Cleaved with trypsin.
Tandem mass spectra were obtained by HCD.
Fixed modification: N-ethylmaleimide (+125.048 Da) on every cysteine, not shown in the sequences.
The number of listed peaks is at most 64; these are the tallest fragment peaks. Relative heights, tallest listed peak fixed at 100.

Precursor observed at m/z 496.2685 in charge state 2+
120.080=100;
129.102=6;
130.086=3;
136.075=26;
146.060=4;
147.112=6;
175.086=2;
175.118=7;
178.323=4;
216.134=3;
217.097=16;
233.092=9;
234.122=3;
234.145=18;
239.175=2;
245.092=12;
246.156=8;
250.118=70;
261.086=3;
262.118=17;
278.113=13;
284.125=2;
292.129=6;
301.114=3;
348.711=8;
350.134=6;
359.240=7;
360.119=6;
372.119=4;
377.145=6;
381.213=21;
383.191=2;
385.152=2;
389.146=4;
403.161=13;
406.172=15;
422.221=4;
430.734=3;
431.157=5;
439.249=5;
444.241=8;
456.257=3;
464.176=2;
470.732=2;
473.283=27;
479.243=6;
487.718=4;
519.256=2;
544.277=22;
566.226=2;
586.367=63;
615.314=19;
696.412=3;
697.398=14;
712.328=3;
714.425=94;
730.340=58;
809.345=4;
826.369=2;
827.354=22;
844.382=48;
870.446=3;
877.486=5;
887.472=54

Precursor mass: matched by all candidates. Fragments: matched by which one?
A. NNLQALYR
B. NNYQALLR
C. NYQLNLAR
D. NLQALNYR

Answer: C

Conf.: very high, 99%
Peak labels: 175.118 -> y1 | 246.156 -> y2 | 359.240 -> y3 | 473.283 -> y4 | 586.367 -> y5 | 714.425 -> y6 | 877.486 -> y7 | 439.249 -> y7^2+ | 278.113 -> b2 | 406.172 -> b3 | 519.256 -> b4 | 456.257 -> y4-NH3 | 697.398 -> y6-NH3 | 430.734 -> y7-NH3^2+ | 261.086 -> b2-NH3 | 389.146 -> b3-NH3 | 250.118 -> a2 | 136.075 -> Imm-Y
Another precursor seems to contribute: FNDAYFSK/2 at m/z 496.23, with 147.112 -> y1 | 234.145 -> y2 | 262.118 -> b2 | 377.145 -> b3 | 381.213 -> y3 | 544.277 -> y4 | 615.314 -> y5 | 730.340 -> y6 | 844.382 -> y7